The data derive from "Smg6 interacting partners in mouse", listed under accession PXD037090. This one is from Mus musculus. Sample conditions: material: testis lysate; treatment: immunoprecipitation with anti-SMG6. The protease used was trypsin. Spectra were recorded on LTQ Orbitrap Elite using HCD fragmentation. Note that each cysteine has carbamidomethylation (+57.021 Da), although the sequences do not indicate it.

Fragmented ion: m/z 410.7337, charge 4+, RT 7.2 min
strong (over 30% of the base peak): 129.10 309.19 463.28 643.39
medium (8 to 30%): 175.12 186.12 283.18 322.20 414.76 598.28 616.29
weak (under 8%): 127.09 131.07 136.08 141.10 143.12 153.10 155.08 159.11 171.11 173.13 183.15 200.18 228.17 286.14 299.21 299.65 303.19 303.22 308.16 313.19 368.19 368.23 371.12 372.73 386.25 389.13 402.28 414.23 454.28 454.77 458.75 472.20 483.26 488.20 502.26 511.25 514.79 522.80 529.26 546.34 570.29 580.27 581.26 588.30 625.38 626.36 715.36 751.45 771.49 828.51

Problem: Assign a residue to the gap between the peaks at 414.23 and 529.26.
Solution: Delta = 115.03; match: aspartate (D) (residue mass 115.03).

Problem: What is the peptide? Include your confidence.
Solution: KVADDSVPGKPGSVKR - high, 99%

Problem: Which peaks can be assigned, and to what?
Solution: y6 643.39, y9(2+) 463.28, y9(3+) 309.19, b6 616.29, int GK 186.12, int PGK 283.18, b6-H2O 598.28, y1 175.12, y6(2+) 322.20, y8(2+) 414.76, a6 588.30, b5 529.26, y8 828.51, y7(2+) 386.25, y5 546.34, int ADDS 389.13, b4 414.23, int PG 155.08, b5-H2O 511.25, y6-NH3 626.36, b7 715.36, b6-H2O(2+) 299.65, int VA 171.11, y9-H2O(2+) 454.28, y6-H2O 625.38, int PG-CO 127.09, y2 303.22, b3 299.21, y7 771.49, int VAD 286.14, b2 228.17, y9-NH3(2+) 454.77, a2 200.18, y3 402.28, int VA-CO 143.12, b3-H2O(2+) 141.10

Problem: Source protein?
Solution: Telomerase-binding protein EST1A (Smg6, P61406), residues 227 to 242.

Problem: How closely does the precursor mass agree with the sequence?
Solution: The mass error is +0.2 ppm, as the calculated m/z is 410.7336.

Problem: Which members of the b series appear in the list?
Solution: b2, b3, b4, b5, b6 and b7.

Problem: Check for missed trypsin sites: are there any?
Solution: The count is 2, after K1 and K15.